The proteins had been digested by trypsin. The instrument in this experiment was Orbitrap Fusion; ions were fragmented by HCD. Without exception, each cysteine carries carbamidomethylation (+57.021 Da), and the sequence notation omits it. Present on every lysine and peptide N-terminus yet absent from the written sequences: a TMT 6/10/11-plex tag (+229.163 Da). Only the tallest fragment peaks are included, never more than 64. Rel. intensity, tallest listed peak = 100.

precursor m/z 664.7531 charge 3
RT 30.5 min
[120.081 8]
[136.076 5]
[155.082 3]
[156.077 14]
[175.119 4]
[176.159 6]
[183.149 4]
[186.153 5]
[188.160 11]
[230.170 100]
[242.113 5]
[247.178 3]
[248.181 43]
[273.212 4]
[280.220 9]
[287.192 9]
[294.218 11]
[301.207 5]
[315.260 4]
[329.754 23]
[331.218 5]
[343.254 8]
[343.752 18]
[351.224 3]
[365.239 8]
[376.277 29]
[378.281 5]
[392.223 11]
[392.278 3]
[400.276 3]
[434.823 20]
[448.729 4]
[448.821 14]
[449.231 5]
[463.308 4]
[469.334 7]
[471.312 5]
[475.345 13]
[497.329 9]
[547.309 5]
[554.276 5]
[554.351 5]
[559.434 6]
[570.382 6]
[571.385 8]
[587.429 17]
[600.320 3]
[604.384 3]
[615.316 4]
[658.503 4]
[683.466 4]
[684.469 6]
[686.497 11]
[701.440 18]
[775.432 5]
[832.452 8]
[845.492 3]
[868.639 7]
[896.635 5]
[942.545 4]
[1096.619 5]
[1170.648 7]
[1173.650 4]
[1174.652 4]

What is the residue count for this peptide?
13 residues in total.

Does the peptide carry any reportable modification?
No, none to report.

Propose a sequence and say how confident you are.
KVPLPGPGSPEVK, very strong, 99%

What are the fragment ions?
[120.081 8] ?
[136.076 5] ?
[155.082 3] ?
[156.077 14] ?
[175.119 4] ?
[176.159 6] ?
[183.149 4] ?
[186.153 5] ?
[188.160 11] ?
[230.170 100] whole tag
[242.113 5] internal PGS
[247.178 3] ?
[248.181 43] ?
[273.212 4] ?
[280.220 9] ?
[287.192 9] ?
[294.218 11] b1(2+)
[301.207 5] ?
[315.260 4] ?
[329.754 23] ?
[331.218 5] ?
[343.254 8] ?
[343.752 18] b2(2+)
[351.224 3] y4(2+)
[365.239 8] ?
[376.277 29] y1
[378.281 5] ?
[392.223 11] ?
[392.278 3] b3(2+)
[400.276 3] ?
[434.823 20] ?
[448.729 4] ?
[448.821 14] b4(2+)
[449.231 5] ?
[463.308 4] ?
[469.334 7] ?
[471.312 5] ?
[475.345 13] y2
[497.329 9] ?
[547.309 5] ?
[554.276 5] ?
[554.351 5] ?
[559.434 6] a1
[570.382 6] ?
[571.385 8] ?
[587.429 17] b1
[600.320 3] ?
[604.384 3] y3
[615.316 4] ?
[658.503 4] a2
[683.466 4] ?
[684.469 6] ?
[686.497 11] b2
[701.440 18] y4
[775.432 5] ?
[832.452 8] ?
[845.492 3] y6
[868.639 7] a4
[896.635 5] b4
[942.545 4] y7
[1096.619 5] y9
[1170.648 7] ?
[1173.650 4] ?
[1174.652 4] ?